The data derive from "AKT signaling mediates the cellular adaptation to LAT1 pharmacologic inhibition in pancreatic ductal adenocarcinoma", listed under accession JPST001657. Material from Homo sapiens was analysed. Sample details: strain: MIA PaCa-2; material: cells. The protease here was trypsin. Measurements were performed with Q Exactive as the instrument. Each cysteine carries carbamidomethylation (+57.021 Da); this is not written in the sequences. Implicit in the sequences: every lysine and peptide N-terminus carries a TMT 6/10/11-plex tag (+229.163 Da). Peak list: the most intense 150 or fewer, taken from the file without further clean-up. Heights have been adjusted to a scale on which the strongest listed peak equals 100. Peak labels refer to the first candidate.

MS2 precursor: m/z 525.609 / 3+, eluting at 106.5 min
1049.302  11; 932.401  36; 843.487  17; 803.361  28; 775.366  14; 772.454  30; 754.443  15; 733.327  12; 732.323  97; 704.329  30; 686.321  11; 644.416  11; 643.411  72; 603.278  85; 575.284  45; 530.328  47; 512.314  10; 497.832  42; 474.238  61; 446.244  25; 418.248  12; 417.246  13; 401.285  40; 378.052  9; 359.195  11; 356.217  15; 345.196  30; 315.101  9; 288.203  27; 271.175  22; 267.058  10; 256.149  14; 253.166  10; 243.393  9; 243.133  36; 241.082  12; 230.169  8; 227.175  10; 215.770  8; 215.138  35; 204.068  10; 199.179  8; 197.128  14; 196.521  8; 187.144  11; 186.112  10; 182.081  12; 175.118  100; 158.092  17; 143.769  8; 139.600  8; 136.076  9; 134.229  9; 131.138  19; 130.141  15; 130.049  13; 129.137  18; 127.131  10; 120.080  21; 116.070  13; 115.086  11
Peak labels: y1 (175.118), y2 (288.203), y3 (401.285), y4 (530.328), y5 (643.411), y6 (772.454), y7 (843.487), b1 (345.196), b2 (474.238), b3 (603.278), b4 (732.323), b5 (803.361), b6 (932.401), y1-NH3 (158.092), y2-NH3 (271.175), y4-H2O (512.314), y6-H2O (754.443), a2 (446.244), a3 (575.284), a4 (704.329), a5 (775.366), internal LL-CO (199.179), internal EL-CO (215.138), internal LL (227.175), internal EL (243.133), internal LEL (356.217), cleaved tag (230.169), tag reporter (127.131), tag reporter (129.137), tag reporter (130.141), tag reporter (131.138), y5 iso1 (644.416), b4 iso1 (733.327)
Proposed sequence: DEEEAELELLR
Posterior probability: 0.99
Modified residues: only the fixed ones; Calculated mass: 1573.8038 Da; Taxon: Homo sapiens; Neutral mass: 1573.805 Da